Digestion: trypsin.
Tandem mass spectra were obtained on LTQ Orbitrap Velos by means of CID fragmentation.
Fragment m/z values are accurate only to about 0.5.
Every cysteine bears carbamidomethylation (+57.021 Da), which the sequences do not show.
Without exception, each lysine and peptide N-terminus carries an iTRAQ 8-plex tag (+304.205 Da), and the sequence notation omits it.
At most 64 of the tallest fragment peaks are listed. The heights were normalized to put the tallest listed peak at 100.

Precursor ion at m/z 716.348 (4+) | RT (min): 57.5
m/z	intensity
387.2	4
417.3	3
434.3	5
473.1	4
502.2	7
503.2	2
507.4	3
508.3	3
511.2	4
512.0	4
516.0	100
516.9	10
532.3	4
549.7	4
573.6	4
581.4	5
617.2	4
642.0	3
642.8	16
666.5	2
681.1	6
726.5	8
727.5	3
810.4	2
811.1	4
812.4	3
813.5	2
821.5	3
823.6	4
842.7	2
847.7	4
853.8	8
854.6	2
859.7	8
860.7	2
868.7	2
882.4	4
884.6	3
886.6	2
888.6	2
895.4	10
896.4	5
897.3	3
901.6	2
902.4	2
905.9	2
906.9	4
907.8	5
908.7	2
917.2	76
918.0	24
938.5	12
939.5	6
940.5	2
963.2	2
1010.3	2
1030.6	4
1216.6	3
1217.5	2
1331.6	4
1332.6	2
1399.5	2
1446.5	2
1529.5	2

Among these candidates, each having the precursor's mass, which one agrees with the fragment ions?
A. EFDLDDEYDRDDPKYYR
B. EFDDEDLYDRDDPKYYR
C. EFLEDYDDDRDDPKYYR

Answer: C

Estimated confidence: very high, 99%
Peak labels: b1 at 434.3, y5++ at 516.0, b2 at 581.4, y12+++ at 642.8, a3 at 666.5, b4 at 823.6, b11++ at 859.7, b12++ at 917.2, b5 at 938.5, b5 13C at 939.5, y12++ at 963.2, y5 at 1030.6, b7 at 1216.6, b7 13C at 1217.5, b8 at 1331.6, b8 13C at 1332.6, b9 at 1446.5